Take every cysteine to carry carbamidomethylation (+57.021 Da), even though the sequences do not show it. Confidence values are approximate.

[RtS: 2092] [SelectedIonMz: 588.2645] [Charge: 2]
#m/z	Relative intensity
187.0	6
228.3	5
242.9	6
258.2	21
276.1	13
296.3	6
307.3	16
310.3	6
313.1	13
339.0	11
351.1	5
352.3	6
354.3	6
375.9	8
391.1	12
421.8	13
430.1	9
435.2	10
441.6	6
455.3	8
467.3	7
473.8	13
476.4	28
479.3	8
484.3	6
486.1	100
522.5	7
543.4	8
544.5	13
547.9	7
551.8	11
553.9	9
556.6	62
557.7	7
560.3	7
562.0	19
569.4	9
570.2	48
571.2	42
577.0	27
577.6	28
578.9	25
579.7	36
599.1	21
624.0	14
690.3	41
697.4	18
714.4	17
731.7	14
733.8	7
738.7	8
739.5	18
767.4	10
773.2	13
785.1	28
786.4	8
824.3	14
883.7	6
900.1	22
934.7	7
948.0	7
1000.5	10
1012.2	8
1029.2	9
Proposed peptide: [Gln->pyro-Glu]-QLNM[Oxidation]IDADEK (99%)
Mass error: -2.7 ppm | Bonds covered: 8 of 9 | Neutral mass: 1174.514 Da
Matched peaks: y2-H2O = 258.2; y2 = 276.1; b3 = 339.0; y3 = 391.1; y8^2 = 476.4; b4 = 486.1; y5 = 577.0; b5 = 599.1; y6 = 690.3; b6-NH3 = 697.4; b6 = 714.4; b7-H2O = 767.4; b7 = 785.1; b9 = 1029.2

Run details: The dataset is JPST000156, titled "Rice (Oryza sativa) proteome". organism=Oryza sativa. The sample: material: undifferentiated cultured cells; extract: tryptic digest; fraction: SCX flow-through. Digestion enzyme: trypsin. Note that the data were acquired on LTQ Orbitrap with CID fragmentation. MS2 resolution: low (0.5 m/z tolerance).